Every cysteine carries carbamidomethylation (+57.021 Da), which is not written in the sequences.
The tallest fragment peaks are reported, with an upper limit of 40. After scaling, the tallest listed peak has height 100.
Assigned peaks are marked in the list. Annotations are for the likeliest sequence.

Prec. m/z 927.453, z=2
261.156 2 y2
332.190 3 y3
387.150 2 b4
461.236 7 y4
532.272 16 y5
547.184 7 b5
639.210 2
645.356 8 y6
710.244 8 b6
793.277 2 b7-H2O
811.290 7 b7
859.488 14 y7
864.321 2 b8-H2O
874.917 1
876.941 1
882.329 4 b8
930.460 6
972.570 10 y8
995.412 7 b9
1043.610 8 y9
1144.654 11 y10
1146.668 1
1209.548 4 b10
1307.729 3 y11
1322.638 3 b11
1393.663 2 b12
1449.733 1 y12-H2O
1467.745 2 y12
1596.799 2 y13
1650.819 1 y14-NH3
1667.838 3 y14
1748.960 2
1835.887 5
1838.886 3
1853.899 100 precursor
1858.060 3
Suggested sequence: ADAECYTALK[hydroxyisobutyryl]IAEANK
ID confidence: 0.90
Competing matches: nothing close
PTMs: hydroxyisobutyrylation on K10 | Chemical formula: C79H128N20O29S | Monoisotopic mass: 1852.8877 Da | Source protein: Erlin-2 (Erlin2, Q8BFZ9) | Organism: Mus musculus | Observed mass: 1852.891 Da | Order not shown by the fragments: A1-D2, N15-K16

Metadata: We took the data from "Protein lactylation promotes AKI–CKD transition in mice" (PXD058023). The sample was prepared from Mus musculus. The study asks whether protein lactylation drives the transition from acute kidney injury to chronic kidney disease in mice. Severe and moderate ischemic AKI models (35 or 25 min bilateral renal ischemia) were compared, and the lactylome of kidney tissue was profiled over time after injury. Sample conditions: material: kidney. Proteins were subjected to digestion with trypsin. Acquired on timsTOF Pro. Charge deconvolution was applied to those fragments whose charge was readable.